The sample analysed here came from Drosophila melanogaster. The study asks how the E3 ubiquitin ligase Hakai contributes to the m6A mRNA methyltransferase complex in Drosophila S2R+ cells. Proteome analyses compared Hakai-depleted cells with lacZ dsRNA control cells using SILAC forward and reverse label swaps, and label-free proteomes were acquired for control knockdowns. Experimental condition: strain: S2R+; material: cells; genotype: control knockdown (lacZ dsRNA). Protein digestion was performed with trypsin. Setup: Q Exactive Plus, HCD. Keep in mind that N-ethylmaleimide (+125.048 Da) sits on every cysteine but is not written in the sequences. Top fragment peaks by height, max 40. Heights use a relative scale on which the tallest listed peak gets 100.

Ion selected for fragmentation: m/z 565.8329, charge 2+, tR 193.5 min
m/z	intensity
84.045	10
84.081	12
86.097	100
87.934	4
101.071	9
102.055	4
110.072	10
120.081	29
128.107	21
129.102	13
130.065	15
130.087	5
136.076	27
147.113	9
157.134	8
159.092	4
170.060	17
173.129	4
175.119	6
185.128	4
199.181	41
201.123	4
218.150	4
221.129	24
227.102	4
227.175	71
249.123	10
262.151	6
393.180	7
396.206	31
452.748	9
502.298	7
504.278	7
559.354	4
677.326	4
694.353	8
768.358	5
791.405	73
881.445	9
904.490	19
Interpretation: LLLPW[Trp->Kynurenin]LESR (prob. 0.90)
Modified residues: oxidation to kynurenine on W5; Chemical formula: C53H87N13O14; Intensity explained: 60%; Bonds covered: 6 of 8; Protein: Clathrin heavy chain (Chc, P29742); Residues: 858-866; Protein's organism: Drosophila melanogaster; Observed mass: 1129.651 Da; Order not shown by the fragments: L6-E7
Matched peaks:
84.045	10	immonium E-H2O
84.081	12	?
86.097	100	immonium L/I
87.934	4	?
101.071	9	?
102.055	4	immonium E
110.072	10	?
120.081	29	?
128.107	21	?
129.102	13	?
130.065	15	?
130.087	5	?
136.076	27	?
147.113	9	?
157.134	8	?
159.092	4	immonium W
170.060	17	?
173.129	4	?
175.119	6	y1
185.128	4	?
199.181	41	a2
201.123	4	?
218.150	4	?
221.129	24	?
227.102	4	?
227.175	71	b2
249.123	10	?
262.151	6	y2
393.180	7	?
396.206	31	y6^2
452.748	9	y7^2
502.298	7	?
504.278	7	y4
559.354	4	?
677.326	4	y5-NH3
694.353	8	y5
768.358	5	?
791.405	73	y6
881.445	9	?
904.490	19	y7